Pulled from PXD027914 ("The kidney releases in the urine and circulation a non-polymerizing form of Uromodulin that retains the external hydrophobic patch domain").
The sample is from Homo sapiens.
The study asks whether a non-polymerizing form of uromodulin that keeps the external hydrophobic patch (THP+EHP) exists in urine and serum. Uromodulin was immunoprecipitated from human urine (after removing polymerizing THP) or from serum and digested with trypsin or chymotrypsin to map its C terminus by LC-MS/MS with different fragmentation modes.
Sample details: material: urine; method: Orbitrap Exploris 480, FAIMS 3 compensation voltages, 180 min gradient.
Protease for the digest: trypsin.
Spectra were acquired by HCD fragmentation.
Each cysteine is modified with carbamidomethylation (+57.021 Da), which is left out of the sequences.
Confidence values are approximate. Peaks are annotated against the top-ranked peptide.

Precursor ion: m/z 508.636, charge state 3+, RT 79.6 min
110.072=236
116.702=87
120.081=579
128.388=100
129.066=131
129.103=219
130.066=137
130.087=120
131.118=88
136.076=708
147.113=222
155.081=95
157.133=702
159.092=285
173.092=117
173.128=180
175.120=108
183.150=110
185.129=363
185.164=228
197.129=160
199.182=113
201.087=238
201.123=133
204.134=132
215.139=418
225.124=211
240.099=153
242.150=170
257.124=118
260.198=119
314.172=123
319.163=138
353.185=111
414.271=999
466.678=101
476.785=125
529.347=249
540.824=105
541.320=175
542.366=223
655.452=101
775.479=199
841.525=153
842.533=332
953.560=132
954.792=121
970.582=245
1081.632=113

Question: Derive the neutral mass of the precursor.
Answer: 1522.886 Da, the result of (m/z minus 1.00728) times 3.

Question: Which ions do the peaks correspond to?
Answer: {"147.113": "y(1)", "260.198": "y(2)", "414.271": "y(4)", "542.366": "y(5)", "655.452": "y(6)", "841.525": "y(7)", "185.129": "b(2)", "314.172": "b(3)", "129.103": "y(1)-H2O", "130.087": "y(1)-NH3", "476.785": "y(8)-NH3++", "157.133": "a(2)", "159.092": "imm. W"}

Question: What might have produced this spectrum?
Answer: LAELQQWLKPGLK [secure]